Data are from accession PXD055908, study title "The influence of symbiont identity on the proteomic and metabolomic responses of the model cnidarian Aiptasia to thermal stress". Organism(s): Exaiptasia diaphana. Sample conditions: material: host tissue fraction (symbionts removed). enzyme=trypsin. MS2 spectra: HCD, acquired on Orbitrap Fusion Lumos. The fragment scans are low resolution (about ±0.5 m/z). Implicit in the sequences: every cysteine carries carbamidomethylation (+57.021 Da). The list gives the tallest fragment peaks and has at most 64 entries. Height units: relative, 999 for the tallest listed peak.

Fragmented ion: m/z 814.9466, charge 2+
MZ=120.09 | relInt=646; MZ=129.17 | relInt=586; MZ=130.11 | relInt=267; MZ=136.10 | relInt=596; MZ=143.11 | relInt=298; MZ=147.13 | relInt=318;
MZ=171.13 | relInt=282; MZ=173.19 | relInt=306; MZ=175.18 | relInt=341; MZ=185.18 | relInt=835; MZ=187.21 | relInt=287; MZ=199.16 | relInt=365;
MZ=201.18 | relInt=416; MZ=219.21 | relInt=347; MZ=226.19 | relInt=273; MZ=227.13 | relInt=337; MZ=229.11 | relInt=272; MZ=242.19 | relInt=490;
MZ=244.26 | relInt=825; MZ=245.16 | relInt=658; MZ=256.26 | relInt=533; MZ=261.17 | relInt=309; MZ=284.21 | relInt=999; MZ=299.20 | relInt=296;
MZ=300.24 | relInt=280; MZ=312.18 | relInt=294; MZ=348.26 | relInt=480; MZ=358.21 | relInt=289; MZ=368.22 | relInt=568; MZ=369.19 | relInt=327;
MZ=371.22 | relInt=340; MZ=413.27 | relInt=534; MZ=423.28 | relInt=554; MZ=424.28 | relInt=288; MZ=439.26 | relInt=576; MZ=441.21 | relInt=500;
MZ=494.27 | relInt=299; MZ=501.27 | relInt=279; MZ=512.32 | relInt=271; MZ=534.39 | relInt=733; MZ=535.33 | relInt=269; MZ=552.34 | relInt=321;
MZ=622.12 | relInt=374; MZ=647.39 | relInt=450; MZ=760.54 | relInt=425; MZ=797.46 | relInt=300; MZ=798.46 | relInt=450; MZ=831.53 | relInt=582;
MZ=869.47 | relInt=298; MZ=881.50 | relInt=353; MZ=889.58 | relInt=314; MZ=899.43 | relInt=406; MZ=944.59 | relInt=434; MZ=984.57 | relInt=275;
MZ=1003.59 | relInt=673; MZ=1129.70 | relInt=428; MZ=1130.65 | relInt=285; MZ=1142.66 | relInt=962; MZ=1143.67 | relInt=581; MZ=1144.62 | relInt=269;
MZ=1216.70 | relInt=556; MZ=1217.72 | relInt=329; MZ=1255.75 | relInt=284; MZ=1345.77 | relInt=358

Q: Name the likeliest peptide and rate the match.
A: (ac)-AAVESGQLALLSVSNK
How sure: 0.99

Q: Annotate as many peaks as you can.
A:
129.17 → y1-H2O+
147.13 → y1+
185.18 → b2+
256.26 → a3+
261.17 → y2+
284.21 → b3+
348.26 → y3+
413.27 → b4+
534.39 → y5+
535.33 → y5+ 13C
647.39 → y6+
760.54 → y7+
798.46 → b8+
831.53 → y8+
869.47 → b9+
944.59 → y9+
1129.70 → y11+
1130.65 → y11+ 13C
1216.70 → y12+
1217.72 → y12+ 13C
1345.77 → y13+

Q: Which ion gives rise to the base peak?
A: At m/z 284.21: b3+, corresponding to the first 3 residues (AAV), charge 1+.

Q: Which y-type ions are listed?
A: y1, y2, y3, y5, y6, y7, y8, y9, y11, y12 and y13.

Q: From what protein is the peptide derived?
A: Bifunctional purine biosynthesis protein ATIC (A0A913XYF0), residues 2 to 17.

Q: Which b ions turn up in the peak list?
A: b2, b3, b4, b8 and b9.